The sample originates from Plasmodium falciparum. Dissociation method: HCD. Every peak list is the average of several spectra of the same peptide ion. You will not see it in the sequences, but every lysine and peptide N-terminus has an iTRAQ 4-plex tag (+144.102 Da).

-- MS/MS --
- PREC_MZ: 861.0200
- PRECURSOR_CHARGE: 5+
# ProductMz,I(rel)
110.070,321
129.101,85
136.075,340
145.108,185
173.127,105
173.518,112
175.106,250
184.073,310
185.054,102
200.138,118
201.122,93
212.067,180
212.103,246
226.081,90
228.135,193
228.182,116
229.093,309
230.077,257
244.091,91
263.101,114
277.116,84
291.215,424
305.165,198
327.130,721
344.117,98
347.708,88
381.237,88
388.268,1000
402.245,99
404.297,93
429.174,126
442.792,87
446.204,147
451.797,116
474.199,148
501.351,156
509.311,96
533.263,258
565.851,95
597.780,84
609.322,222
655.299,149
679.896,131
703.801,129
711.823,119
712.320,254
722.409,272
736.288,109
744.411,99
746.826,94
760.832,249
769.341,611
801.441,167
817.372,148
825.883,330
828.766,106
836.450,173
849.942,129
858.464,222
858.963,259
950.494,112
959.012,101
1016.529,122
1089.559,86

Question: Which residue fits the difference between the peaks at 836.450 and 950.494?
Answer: A difference of 114.044 is observed; it matches asparagine (N), residue mass 114.043.

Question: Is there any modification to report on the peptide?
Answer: No.

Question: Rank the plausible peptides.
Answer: VHNNINNDEDNNLPNDFFDSLNNENNIDEKLPK
ID confidence: 99%
Alternative assignments: none

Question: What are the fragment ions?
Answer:
110.070  Imm-H
145.108  intact tag
173.127  internal-SL-CO
200.138  internal-NI-CO
201.122  internal-SL
212.103  internal-PN
226.081  internal-NE-H2O
228.135  internal-NI
229.093  internal-NN
230.077  internal-ND
244.091  internal-NE
263.101  internal-DF
291.215  y1
305.165  b4 2+
327.130  internal-PND
344.117  internal-NND
381.237  b2
388.268  y2
402.245  internal-EK
442.792  y5-H2O 2+
451.797  y5 2+
474.199  internal-PNDF
501.351  y3
509.311  y6 2+
533.263  b8 2+
565.851  y7 2+
597.780  b9 2+
609.322  b4
655.299  b10 2+
679.896  y9 2+
703.801  b11-NH3 2+
712.320  b11 2+
722.409  b5
736.288  internal-PNDFFD
744.411  y10 2+
760.832  b12-NH3 2+
769.341  b12 2+
801.441  y11 2+
817.372  b13-NH3 2+
825.883  b13 2+
836.450  b6
849.942  y12-NH3 2+
858.464  y12 2+
858.963  y12 2+ isotope
950.494  b7
1089.559  y16 2+

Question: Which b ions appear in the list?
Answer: b2, b4, b5, b6, b7, b8, b9, b10, b11, b12 and b13.

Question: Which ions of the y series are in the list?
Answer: y1, y2, y3, y5, y6, y7, y9, y10, y11, y12 and y16.

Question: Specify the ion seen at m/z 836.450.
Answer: What appears at m/z 836.450 is b6, namely the first 6 residues (VHNNIN), charge 1+.